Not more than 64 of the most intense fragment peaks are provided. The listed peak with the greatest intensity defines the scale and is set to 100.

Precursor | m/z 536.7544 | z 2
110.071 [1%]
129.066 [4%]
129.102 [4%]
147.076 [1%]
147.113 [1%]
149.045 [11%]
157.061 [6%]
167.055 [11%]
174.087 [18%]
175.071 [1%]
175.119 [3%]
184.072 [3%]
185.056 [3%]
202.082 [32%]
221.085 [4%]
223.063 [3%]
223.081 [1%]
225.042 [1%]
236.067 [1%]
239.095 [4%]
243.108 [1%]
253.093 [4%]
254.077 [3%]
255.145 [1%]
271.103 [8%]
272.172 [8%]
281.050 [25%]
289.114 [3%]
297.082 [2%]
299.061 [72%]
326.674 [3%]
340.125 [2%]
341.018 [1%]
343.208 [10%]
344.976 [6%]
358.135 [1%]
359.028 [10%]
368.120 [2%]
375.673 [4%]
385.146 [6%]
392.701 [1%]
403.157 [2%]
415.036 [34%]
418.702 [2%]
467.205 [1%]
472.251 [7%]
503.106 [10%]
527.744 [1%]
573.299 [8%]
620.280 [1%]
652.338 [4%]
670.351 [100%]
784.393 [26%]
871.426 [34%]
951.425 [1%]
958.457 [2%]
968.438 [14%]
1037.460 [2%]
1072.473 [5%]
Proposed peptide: NSSNPTEAPR - high
Elemental formula: C42H69N15O18
Calculated monoisotopic mass: 1071.4945 Da
Intensity explained: 54%
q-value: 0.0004
Fragment assignments: internal SS-CO = 147.076, internal SS-H2O = 157.061, a2 = 174.087, internal SS = 175.071, y1 = 175.119, b2-H2O = 184.072, b2-NH3 = 185.056, b2 = 202.082, y2-NH3 = 255.145, b3-H2O = 271.103, y2 = 272.172, b3 = 289.114, y6-H2O++ = 326.674, y3 = 343.208, b4-H2O = 385.146, y7++ = 392.701, b4 = 403.157, y4 = 472.251, prec-H2O++ = 527.744, y5 = 573.299, y6-H2O = 652.338, y6 = 670.351, y7 = 784.393, y8 = 871.426, y9 = 958.457

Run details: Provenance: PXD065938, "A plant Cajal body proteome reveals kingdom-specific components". The analysed material came from Nicotiana benthamiana. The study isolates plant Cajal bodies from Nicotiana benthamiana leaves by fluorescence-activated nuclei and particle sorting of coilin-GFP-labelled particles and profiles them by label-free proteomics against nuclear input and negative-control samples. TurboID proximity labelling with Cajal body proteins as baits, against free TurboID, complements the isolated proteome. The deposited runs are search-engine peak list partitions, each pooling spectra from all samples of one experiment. Sample conditions: material: leaf nuclear fractions and isolated Cajal bodies; extract: fluorescence-activated sorted nuclei and particles, crosslink reversed; method: label-free, Orbitrap Exploris 480, top20 HCD; pooled peak list. For digestion, trypsin was used. The software merged each recognised isotope cluster into one peak at charge 1.